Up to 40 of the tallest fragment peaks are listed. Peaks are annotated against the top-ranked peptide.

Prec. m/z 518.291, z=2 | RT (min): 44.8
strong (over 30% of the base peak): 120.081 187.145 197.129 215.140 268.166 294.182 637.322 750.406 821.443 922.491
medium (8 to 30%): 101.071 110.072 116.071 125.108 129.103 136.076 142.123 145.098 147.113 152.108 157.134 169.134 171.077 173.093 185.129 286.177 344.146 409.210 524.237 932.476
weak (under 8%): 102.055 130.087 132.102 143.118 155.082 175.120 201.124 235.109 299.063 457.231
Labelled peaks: 147.113 y_1, 294.182 y_2, 409.210 y_3, 524.237 y_4, 637.322 y_5, 750.406 y_6, 821.443 y_7, 922.491 y_8, 215.140 b_2, 286.177 b_3, 129.103 y_1-18, 130.087 y_1-17, 197.129 b_2-18, 268.166 b_3-18, 187.145 a_2, 145.098 int. TA-28, 155.082 int. TA-18, 157.134 int. AL-28, 173.093 int. TA, 185.129 int. AL, 344.146 int. LDD, 457.231 int. LLDD, 120.081 imm. F
Ranked matches:
1. LTALLDDFK (confidence 99%)
Mods: none
Chemical formula: C48H78N10O15
Theoretical neutral mass: 1034.5648 Da
Bonds covered: 8 of 8

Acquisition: Proteins were proteolysed with trypsin. How were the spectra acquired? On Orbitrap Exploris 480, using HCD.